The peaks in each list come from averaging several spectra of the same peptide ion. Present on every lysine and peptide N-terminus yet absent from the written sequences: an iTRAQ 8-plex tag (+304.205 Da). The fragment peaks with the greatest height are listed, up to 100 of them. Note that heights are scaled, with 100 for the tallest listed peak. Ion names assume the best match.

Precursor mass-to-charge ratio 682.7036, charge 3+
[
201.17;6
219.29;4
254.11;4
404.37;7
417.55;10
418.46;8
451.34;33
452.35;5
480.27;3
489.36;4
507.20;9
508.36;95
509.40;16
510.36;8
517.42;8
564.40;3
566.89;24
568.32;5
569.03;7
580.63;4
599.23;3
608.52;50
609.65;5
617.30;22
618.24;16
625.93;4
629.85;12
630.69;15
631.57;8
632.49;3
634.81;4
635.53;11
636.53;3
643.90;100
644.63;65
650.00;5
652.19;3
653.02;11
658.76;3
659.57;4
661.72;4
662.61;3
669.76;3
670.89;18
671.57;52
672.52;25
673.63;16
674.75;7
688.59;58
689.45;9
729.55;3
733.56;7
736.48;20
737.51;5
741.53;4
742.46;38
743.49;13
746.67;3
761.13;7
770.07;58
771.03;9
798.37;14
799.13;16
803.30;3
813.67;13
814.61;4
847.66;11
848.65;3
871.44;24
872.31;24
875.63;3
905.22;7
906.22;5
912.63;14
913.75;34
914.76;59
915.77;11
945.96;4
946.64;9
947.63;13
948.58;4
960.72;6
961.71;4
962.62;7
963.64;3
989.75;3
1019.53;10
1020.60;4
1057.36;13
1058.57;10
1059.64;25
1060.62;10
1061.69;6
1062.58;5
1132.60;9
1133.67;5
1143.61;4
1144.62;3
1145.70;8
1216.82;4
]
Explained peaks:
ion	m/z
y1 +K	451.34
y2 +G	508.36
y3 +Y	671.57
y4 +A	742.46
y5 +A	813.67
y6 +T	914.76
b4	736.48
b6 +PE	962.62
b7 +G	1019.53
b8 +L	1132.60
b8^2+	566.89
b9^2+ +T	617.30
b10^2+ +A	653.02
b11^2+ +A	688.59
b12^2+ +Y	770.07
b13^2+ +G	798.37
b9-H2O^2+	608.52
b10-H2O^2+	643.90
y1 iso1	452.35
y2 iso1	509.40
y3 iso1	672.52
b4 iso1	737.51
y4 iso1	743.49
y5 iso1	814.61
y6 iso1	915.77
b6 iso1	963.64
b7 iso1	1020.60
b8 iso1	1133.67
Peptide matches:
  TDTNPEGLTAAYGK | confident, 99%
Modified residues: only the fixed ones | Chemical formula: C75[13C]14H144N22[15N]2O30 | Calculated mass: 2045.0891 Da | Intensity explained: 55% | Backbone bonds with an ion: 9 of 13

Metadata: Species sampled: Arabidopsis thaliana. Fragmentation method: CID. Fragment m/z values are accurate only to about 0.5.